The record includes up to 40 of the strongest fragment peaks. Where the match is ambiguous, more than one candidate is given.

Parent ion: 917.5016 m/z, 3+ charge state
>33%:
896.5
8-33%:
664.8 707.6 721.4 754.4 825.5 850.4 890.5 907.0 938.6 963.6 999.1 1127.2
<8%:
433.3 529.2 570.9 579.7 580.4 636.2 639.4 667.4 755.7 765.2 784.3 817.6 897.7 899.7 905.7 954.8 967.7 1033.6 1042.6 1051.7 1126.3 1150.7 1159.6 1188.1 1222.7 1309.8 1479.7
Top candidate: [+229.1629]-DVYGGAHQTLGLSGNLIASSFGK[+229.1629]
Conf.: 99%
Elemental formula: C117[13C]8H198N30[15N]2O37
Calculated mass: 2749.4805 Da
Precursor mass error: +0.9 ppm
Backbone bonds with an ion: 14 of 22
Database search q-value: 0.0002
Taxon: Homo sapiens
Precursor neutral mass: 2749.483 Da
Peak annotations:
433.3  y(2)
529.2  b(8) 2+
579.7  b(9) 2+
580.4  y(3)
664.8  b(11) 2+
667.4  y(4)
721.4  b(5) or b(12) 2+
754.4  y(5)
765.2  b(13) 2+
825.5  y(6)
850.4  b(15) 2+
907.0  b(16) 2+
938.6  y(7)
963.6  b(17) 2+
999.1  b(18) 2+
1042.6  b(19) 2+
1051.7  y(8)
1150.7  b(21)-H2O 2+
1159.6  b(21) 2+
1188.1  b(22) 2+
1222.7  y(10)
1309.8  y(11)
1479.7  y(13)

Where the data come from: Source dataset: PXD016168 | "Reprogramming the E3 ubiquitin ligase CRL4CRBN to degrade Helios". Origin (species): Homo sapiens. Recorded for this sample: run type: fraction series; strain: Jurkat; material: cells; health: T-cell acute lymphoblastic leukemia cell line; time: 4 hours; tmt channels: vehicle (DMSO) x3, ALV1 1 µM, ALV2 1 µM; fraction: 1. Enzyme used for proteolysis: trypsin. Recorded with CID fragmentation (instrument: Orbitrap Fusion Lumos). Fragment tolerance: 0.5 m/z.